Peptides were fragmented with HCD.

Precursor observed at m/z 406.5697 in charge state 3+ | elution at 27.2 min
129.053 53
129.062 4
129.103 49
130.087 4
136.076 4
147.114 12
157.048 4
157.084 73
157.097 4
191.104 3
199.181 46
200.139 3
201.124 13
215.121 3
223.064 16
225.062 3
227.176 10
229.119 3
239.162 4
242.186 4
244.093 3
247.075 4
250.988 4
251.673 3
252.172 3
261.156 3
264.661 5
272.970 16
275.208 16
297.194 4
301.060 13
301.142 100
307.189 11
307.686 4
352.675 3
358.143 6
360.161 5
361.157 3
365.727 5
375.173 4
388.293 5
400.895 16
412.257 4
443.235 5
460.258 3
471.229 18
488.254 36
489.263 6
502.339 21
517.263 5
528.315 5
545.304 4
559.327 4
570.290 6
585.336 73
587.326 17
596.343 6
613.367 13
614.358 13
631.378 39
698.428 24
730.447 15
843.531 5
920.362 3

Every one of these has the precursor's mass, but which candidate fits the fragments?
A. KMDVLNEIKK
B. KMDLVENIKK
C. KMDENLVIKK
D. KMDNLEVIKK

Best fit: B
Matches (b and y ions) = 8 for A, 13 for B, 6 for C and 6 for D.

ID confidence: firm, 99%
Ion assignments:
129.103: y1-H2O
130.087: y1-NH3
147.114: y1
251.673: y4(2+)
275.208: y2
307.189: y5-H2O(2+)
358.143: b3-NH3
360.161: MDL internal
365.727: y6(2+)
375.173: b3
388.293: y3
400.895: parent-NH3(3+)
460.258: a4
471.229: b4-NH3
488.254: b4
502.339: y4
545.304: y9(2+)
559.327: a5
570.290: b5-NH3
587.326: b5
613.367: y5-H2O
614.358: y5-NH3
631.378: y5
730.447: y6
843.531: y7